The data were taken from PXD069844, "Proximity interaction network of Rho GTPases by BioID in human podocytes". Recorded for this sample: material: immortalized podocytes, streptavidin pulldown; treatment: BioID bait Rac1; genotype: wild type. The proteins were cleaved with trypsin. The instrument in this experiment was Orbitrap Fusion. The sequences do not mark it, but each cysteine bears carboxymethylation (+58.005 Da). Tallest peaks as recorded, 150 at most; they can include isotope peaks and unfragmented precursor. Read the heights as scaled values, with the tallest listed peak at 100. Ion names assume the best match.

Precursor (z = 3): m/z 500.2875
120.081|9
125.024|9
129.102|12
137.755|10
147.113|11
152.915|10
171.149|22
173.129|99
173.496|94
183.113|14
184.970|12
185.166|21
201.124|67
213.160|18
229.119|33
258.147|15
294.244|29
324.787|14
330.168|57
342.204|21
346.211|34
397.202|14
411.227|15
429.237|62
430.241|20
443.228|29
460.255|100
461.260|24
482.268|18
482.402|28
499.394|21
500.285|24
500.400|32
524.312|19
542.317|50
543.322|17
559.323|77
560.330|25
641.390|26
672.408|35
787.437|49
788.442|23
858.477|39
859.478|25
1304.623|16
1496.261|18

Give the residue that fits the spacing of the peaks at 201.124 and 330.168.
Taking the difference yields 129.044, in agreement with glutamate (E), residue mass 129.043.

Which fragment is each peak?
147.113 is y_1 +K | 346.211 is y_3 +AQ | 460.255 is y_4 +N | 559.323 is y_5 +V | 672.408 is y_6 +L | 787.437 is y_7 +D | 858.477 is y_8 +A | 201.124 is b_2 +SL | 330.168 is b_3 +E | 429.237 is b_4 +V | 542.317 is b_5 +L | 641.390 is b_6 +V | 129.102 is y_1-H2O | 258.147 is y_2-NH3 | 443.228 is y_4-NH3 | 183.113 is b_2-H2O | 411.227 is b_4-H2O | 524.312 is b_5-H2O | 173.129 is a_2 | 185.166 is int(VL-CO) | 213.160 is int(VL) | 229.119 is int(EV) | 342.204 is int(LEV) | 430.241 is b_4 isotope | 461.260 is y_4 isotope | 543.322 is b_5 isotope | 560.330 is y_5 isotope | 788.442 is y_7 isotope | 859.478 is y_8 isotope

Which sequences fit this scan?
SLEVLVADLVNAQK (99%)

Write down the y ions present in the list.
y1, y3, y4, y5, y6, y7 and y8.

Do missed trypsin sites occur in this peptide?
Missed sites: 0.

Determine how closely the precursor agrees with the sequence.
Referenced to the computed m/z of 500.2874, the error is +0.3 ppm.

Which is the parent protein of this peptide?
E3 ubiquitin-protein ligase XIAP (XIAP, P98170), residues 406 to 419.